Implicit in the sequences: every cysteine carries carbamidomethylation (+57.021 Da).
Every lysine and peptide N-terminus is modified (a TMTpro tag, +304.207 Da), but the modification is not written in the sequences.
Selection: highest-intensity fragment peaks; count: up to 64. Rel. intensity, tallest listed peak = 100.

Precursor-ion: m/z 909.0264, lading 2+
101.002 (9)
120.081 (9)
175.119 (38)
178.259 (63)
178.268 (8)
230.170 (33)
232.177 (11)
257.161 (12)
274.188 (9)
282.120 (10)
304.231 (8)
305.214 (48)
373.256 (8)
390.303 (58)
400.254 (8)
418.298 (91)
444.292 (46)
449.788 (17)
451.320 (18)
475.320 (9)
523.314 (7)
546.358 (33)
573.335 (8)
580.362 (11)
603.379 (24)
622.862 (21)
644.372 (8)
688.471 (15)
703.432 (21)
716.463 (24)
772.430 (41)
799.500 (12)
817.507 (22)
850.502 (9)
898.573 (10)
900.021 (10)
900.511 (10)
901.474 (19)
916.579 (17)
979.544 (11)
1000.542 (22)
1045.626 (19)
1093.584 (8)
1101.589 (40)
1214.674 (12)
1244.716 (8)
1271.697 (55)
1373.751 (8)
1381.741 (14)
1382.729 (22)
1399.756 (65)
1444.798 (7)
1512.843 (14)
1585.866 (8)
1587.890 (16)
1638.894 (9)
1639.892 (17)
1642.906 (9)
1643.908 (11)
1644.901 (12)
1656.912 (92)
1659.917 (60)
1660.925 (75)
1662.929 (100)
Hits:
  IQGLTVEQAEAVVR - 0.99
Modifications: only the fixed ones; Error: +0.2 ppm; Explained intensity: 54%; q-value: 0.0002; Order taken from the database: none
Ion assignments:
- y1, 175.12
- y2, 274.19
- y3, 373.26
- y4, 444.29
- y5, 573.34
- y6, 644.37
- y7, 772.43
- y8, 901.47
- y9, 1000.54
- y10, 1101.59
- y11, 1214.67
- y12, 1271.70
- y13, 1399.76
- b1, 418.30
- b2, 546.36
- b3, 603.38
- b4, 716.46
- b5, 817.51
- b6, 916.58
- b7, 1045.63
- b9, 1244.72
- b10, 1373.75
- b11, 1444.80
- y2-NH3, 257.16
- y13-H2O, 1381.74
- y13-NH3, 1382.73
- b5-H2O, 799.50
- b6-H2O, 898.57
- a1, 390.30
- a4, 688.47
- precursor-H2O 2+, 900.02
- precursor-NH3 2+, 900.51
- whole tag, 305.21

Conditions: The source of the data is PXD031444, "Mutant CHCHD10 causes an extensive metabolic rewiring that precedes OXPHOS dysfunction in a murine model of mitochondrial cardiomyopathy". Species sampled: Mus musculus. For digestion, trypsin was used. Acquisition details: instrument Orbitrap Fusion Lumos, fragmentation HCD.